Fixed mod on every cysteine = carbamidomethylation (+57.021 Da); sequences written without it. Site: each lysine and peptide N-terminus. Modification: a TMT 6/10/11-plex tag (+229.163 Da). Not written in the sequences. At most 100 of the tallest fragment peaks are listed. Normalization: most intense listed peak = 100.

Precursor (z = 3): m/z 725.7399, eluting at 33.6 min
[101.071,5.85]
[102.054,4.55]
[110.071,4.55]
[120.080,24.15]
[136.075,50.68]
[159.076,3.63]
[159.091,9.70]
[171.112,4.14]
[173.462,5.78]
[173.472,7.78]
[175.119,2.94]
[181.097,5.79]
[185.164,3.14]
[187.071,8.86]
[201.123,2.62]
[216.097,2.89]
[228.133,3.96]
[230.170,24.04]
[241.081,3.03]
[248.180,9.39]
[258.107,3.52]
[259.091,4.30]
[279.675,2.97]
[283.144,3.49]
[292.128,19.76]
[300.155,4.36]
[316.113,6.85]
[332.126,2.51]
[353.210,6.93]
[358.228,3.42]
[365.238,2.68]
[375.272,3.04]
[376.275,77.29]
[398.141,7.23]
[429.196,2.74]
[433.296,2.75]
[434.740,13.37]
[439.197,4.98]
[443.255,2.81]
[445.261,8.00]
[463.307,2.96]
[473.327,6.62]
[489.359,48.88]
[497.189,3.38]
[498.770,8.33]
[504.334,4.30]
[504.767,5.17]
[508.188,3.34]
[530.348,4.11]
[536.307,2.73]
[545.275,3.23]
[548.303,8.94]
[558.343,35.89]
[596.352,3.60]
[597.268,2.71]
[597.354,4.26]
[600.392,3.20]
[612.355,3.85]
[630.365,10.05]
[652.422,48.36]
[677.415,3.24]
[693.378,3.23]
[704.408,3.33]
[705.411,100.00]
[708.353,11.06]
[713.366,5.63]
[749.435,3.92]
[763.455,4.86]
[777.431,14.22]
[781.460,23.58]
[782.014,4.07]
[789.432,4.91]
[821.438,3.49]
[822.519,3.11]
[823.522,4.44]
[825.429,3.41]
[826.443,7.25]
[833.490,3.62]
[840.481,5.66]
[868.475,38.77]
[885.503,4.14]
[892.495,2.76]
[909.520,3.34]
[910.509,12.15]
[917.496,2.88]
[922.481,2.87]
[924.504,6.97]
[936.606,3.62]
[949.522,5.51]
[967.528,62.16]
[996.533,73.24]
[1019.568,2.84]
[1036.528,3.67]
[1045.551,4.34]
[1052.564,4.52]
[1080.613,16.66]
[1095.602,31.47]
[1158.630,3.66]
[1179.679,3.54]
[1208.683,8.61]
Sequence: QSIFYQVLGEEYIK - 0.99
Mods: only the fixed ones | Molecular formula: C97[13C]8H161N19[15N]2O28 | Monoisotopic mass: 2174.2029 Da | Precursor error: -2.3 ppm | Intensity explained: 73% | Cleavages seen: 13 of 13 | Protein match: Beta-xylanase (CTHT_0039870, G0S8P5) | Protein's organism: Chaetomium thermophilum | Observed mass: 2174.198 Da
Annotated peaks: 705.411 = b4, 376.275 = y1, 996.533 = b6, 967.528 = y6, 136.075 = imm(Y), 489.359 = y2, 652.422 = y3, 868.475 = b5, 558.343 = b3, 1095.602 = b7, 120.080 = imm(F), 230.170 = tag ion, 781.460 = y4, 292.128 = internal-YQ, 1080.613 = y7, 910.509 = y5, 187.071 = internal-GE, 1208.683 = b8, 445.261 = b2, 316.113 = internal-GEE, 101.071 = imm(Q), 840.481 = a5, 949.522 = y6-H2O, 439.197 = internal-FYQ, 763.455 = y4-H2O, 102.054 = imm(E), 300.155 = internal-LGE, 259.091 = internal-EE, 171.112 = internal-LG, 530.348 = a3, 228.133 = internal-QV, 159.076 = internal-GE-CO, 1179.679 = y8, 358.228 = b1, 677.415 = a4, 241.081 = internal-EE-H2O, 892.495 = y5-H2O, 429.196 = internal-LGEE, 201.123 = internal-SI
Probable second peptide in the scan: EFSPVQQIWETVQK, 3+, precursor 726.40. Ions: 504.334 = y2, 789.432 = b5, 833.490 = y5, 917.496 = b6, 1019.568 = y6, 1045.551 = b7, 1158.630 = b8

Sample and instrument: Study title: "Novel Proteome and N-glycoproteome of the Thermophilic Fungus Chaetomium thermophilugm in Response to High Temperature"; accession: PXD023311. The origin of the sample is Thermochaetoides thermophila. The sample: strain: CGMCC 3.17990; material: mycelium; medium: CCM medium; time: 3 days growth; temperature: 30, 50 and 55 °C mixed in one TMT set; fraction: 11. Proteins were proteolysed with trypsin. Instrument = Q Exactive Plus; fragmentation = HCD.